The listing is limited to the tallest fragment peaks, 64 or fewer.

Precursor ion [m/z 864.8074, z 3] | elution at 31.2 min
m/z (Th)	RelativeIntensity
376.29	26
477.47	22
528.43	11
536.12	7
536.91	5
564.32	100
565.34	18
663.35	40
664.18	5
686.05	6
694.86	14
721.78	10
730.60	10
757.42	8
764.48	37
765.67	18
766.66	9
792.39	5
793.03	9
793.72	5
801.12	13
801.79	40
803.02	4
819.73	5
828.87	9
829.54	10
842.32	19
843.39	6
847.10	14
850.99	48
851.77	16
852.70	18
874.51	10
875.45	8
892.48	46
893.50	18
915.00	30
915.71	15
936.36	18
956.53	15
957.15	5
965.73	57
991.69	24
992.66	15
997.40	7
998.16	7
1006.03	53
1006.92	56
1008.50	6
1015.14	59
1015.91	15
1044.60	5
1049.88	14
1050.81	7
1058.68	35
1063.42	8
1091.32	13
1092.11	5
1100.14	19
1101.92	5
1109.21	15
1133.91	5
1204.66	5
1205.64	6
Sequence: TGQEYK[+229.1629]PGNPSAAAVQTVSTK[+229.1629]
Certainty: very strong
Mods: a TMT 6/10/11-plex tag on K6 and a TMT 6/10/11-plex tag on K21
Chemical formula: C107[13C]8H188N28[15N]2O37
Theoretical neutral mass: 2591.3961 Da
Bond coverage: 9 of 20
Neutral mass: 2591.400 Da
Order not fixed by the main ion series: T1-K6, P7-A12
Assigned peaks: 376.29 is y1 +K[+229.1629]; 477.47 is y2 +T; 564.32 is y3 +S; 663.35 is y4 +V; 764.48 is y5 +T; 892.48 is y6 +Q; 991.69 is y7 +V; 828.87 is y15^2; 936.36 is b6; 730.60 is b12^2; 801.79 is b14^2 +AA; 850.99 is b15^2 +V; 915.00 is b16^2 +Q; 965.73 is b17^2 +T; 1015.14 is b18^2 +V; 1058.68 is b19^2 +S; 1109.21 is b20^2 +T; 874.51 is y6-H2O; 1044.60 is y8-H2O; 792.39 is b14-H2O^2; 956.53 is b17-H2O^2; 1006.03 is b18-H2O^2; 1100.14 is b20-H2O^2; 694.86 is b11^2 or y12^2; 565.34 is y3 iso1; 664.18 is y4 iso1; 765.67 is y5 iso1; 893.50 is y6 iso1; 992.66 is y7 iso1

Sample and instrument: The study's record names Homo sapiens and Mus musculus. The study asks how the CTLH (GID) ubiquitin ligase complex, directed by YPEL5, eliminates RNA-regulatory proteins during late erythropoiesis. These runs are the 12 basic reversed-phase fractions of one TMT-multiplexed proteomics experiment on sorted blood reticulocytes, apparently comparing mice deficient in UBE2H or MAEA (CTLH pathway components) with controls. The sample: material: sorted blood reticulocytes; method: TMT multiplexed, SPS-MS3 with FAIMS; fraction: BPRP fraction 03. Digestion was done with trypsin. Dissociation method: CID. Fragments were measured at unit resolution, so match them within 0.5 m/z.